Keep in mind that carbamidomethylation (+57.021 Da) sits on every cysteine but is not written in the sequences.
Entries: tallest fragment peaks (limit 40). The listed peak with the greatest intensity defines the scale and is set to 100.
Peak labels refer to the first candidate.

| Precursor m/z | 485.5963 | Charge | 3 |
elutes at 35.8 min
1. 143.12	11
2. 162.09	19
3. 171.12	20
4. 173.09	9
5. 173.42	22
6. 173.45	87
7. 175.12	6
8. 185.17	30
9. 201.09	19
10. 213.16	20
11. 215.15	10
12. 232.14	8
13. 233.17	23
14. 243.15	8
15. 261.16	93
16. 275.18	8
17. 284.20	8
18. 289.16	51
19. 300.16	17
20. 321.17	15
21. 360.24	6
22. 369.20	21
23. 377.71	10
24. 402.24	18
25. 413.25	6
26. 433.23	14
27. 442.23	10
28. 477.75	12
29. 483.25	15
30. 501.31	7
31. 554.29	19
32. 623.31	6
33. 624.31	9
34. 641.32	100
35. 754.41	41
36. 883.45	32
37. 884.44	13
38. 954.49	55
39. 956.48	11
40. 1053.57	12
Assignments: 143.12 [VA-28 internal] | 171.12 [VA internal] | 173.09 [AE-28 internal] | 175.12 [y1] | 185.17 [IV-28 internal] | 201.09 [AE internal] | 213.16 [IV internal] | 232.14 [y2] | 261.16 [a2] | 284.20 [IVA internal] | 289.16 [b2] | 321.17 [y6(2+)] | 369.20 [y3] | 377.71 [y7(2+)] | 402.24 [b3] | 433.23 [y8-18(2+)] | 442.23 [y8(2+)] | 477.75 [y9(2+)] | 483.25 [y4] | 501.31 [b4] | 554.29 [y5] | 623.31 [y6-18] | 641.32 [y6] | 754.41 [y7] | 883.45 [y8] | 954.49 [y9] | 1053.57 [y10]
Peptide call: (ac)-VFIVAEISANHGR
Confidence: 85%
Also possible: something unlisted, 15%
PTMs: acetylation on the N-terminus; Monoisotopic mass: 1453.7678 Da; Precursor error: -0.5 ppm; Explained intensity: 73%; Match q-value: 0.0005; Source protein: Pseudaminic acid synthase (pseI, D5RFF8); Location: 171-183; Residues whose order the peaks leave open: V1-F2

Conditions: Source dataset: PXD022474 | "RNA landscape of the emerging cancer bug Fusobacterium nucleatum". This sample is of Fusobacterium nucleatum subsp. nucleatum ATCC 23726 origin. Recorded for this sample: strain: ATCC 23726. Digestion protease: trypsin. Fragmentation was carried out by HCD, with Orbitrap Fusion as the instrument.